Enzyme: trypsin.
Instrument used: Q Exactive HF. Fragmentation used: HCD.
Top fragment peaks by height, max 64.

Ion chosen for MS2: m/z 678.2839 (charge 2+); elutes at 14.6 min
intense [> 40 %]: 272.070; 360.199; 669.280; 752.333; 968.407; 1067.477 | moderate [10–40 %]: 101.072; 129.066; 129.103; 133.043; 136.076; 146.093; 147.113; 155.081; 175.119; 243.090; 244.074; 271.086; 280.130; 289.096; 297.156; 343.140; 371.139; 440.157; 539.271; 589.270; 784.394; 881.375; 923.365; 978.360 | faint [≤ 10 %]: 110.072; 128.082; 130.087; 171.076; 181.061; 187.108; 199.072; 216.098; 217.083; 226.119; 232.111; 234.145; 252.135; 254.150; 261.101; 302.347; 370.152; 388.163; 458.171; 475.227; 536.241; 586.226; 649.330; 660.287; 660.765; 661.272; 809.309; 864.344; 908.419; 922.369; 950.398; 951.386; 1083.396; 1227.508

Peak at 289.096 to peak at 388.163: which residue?
The gap comes to 99.067. The residue that fits is valine (V), residue mass 99.068.

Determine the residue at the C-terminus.
That is arginine (R).

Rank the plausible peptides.
QC(cam)VSEYNDGQR, 99%

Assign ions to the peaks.
101.072 [a_1], 133.043 [Imm-C(cam)], 136.076 [Imm-Y], 175.119 [y_1], 187.108 [int(VS)], 199.072 [int(SE-H2O)], 217.083 [int(SE)], 261.101 [a_2], 271.086 [b_2-H2O], 272.070 [b_2-NH3], 289.096 [b_2], 360.199 [y_3], 370.152 [b_3-H2O], 371.139 [b_3-NH3], 388.163 [b_3], 458.171 [b_4-NH3], 475.227 [y_4], 586.226 [b_5-H2O], 589.270 [y_5], 669.280 [precursor-H2O++], 752.333 [y_6], 864.344 [y_7-NH3], 881.375 [y_7], 950.398 [y_8-H2O], 951.386 [y_8-NH3], 968.407 [y_8], 978.360 [b_8-H2O], 1067.477 [y_9], 1227.508 [y_10]

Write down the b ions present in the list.
b2 and b3.